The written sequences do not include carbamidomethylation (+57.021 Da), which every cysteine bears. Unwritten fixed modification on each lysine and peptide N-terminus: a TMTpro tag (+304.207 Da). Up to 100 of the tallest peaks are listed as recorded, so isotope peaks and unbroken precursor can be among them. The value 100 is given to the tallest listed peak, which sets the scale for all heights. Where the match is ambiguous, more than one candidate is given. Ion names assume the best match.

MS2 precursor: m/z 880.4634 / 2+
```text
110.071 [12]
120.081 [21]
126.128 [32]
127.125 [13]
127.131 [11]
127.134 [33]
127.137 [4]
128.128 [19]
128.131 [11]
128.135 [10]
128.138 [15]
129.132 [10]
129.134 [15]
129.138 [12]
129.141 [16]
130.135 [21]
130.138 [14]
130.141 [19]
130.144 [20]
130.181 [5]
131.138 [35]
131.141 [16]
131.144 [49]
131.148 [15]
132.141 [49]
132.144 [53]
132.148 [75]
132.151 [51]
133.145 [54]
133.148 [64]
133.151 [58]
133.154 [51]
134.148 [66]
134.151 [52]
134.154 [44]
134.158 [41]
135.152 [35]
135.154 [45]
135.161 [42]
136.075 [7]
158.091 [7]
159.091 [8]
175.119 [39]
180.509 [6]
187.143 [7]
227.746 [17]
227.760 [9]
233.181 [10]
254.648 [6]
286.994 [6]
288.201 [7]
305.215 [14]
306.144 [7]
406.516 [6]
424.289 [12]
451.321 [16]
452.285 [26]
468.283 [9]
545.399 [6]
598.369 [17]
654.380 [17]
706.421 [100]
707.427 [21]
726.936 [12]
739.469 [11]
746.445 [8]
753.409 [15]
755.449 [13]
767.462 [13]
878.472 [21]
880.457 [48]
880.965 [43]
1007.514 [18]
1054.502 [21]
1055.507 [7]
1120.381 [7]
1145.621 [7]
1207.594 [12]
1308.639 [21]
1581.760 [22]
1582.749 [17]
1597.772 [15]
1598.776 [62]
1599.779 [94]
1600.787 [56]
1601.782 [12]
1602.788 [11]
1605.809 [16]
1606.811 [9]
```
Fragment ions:
mz,ion
175.119,y1 +R
288.201,y2 +L
706.421,y6
878.472,y8 +GD
1007.514,y9 +E
1207.594,y11 +AE
1308.639,y12 +T
452.285,b1 +F
753.409,b4 +TAE
1054.502,b7 +EGD
158.091,y1-NH3
424.289,a1
880.457,precursor^2+
306.144,GFT internal
120.081,imm(F)
305.215,tag ion
126.128,tag reporter
127.125,tag reporter
127.131,tag reporter
127.134,tag reporter
127.137,tag reporter
128.128,tag reporter
128.131,tag reporter
128.135,tag reporter
128.138,tag reporter
129.132,tag reporter
129.134,tag reporter
129.138,tag reporter
129.141,tag reporter
130.135,tag reporter
130.138,tag reporter
130.141,tag reporter
130.144,tag reporter
131.138,tag reporter
131.141,tag reporter
131.144,tag reporter
131.148,tag reporter
132.141,tag reporter
132.144,tag reporter
132.148,tag reporter
132.151,tag reporter
133.145,tag reporter
133.148,tag reporter
133.151,tag reporter
133.154,tag reporter
134.148,tag reporter
134.151,tag reporter
134.154,tag reporter
134.158,tag reporter
135.152,tag reporter
135.154,tag reporter
135.161,tag reporter
707.427,y6 iso1
880.965,precursor^2+ iso1
1055.507,b7 iso1
Matches:
#1 FTAEEGDLGFTLR (prob. 0.99)
Modified residues: only the fixed ones | Chemical formula: C73[13C]7H123N17[15N]2O25 | Mass error: +0.5 ppm | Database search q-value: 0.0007

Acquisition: This one is from Homo sapiens. The sample: material: cells. Proteins were subjected to digestion with trypsin. Fragmented using HCD.